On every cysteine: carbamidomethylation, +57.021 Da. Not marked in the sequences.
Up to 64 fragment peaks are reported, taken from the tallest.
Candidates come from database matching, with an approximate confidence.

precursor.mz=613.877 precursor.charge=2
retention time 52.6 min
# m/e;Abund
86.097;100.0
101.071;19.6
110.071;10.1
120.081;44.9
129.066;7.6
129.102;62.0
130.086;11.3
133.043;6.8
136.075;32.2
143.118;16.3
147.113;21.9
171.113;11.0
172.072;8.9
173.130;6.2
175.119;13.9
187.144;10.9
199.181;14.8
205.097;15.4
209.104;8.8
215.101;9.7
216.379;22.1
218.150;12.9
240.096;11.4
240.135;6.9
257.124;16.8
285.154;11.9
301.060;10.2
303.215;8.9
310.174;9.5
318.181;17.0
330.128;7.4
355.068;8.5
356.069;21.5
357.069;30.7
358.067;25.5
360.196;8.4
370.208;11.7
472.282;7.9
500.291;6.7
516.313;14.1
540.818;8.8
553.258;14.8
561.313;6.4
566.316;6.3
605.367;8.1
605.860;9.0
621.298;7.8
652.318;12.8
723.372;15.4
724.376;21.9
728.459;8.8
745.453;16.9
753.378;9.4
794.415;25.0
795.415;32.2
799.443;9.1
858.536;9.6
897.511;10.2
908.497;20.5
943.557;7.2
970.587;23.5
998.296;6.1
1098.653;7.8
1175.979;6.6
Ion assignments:
| m/z | ion |
|---|---|
| 147.113 | y1 +K |
| 218.150 | y2 +A |
| 516.313 | y5 +GQI |
| 728.459 | y7 +LV |
| 970.587 | y9 +EL |
| 1098.653 | y10 +Q |
| 540.818 | b10++ |
| 129.102 | y1-H2O |
| 130.086 | y1-NH3 |
| 240.135 | b2-NH3 |
| 605.367 | precursor-NH3++ |
| 285.154 | internal VGQ |
| 370.208 | internal GQIA |
| 86.097 | imm. L/I |
| 101.071 | imm. Q |
Candidate sequences:
1. KQELLVGQIAK, confident, 99%
Modified residues: none; Formula: C55H99N15O16; Monoisotopic mass: 1225.7394 Da; From protein: Molecular chaperone DnaK (CAUS1442_LOCUS12874, A0A7S0F524); Protein positions: 45-55; Organism: Craspedostauros australis; Observed mass: 1225.739 Da

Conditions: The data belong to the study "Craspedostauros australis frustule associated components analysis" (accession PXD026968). The biological material was derived from Craspedostauros australis. Sample details: material: frustule (cell wall) extract. The proteins underwent trypsin digestion. These spectra were measured on Q Exactive HF.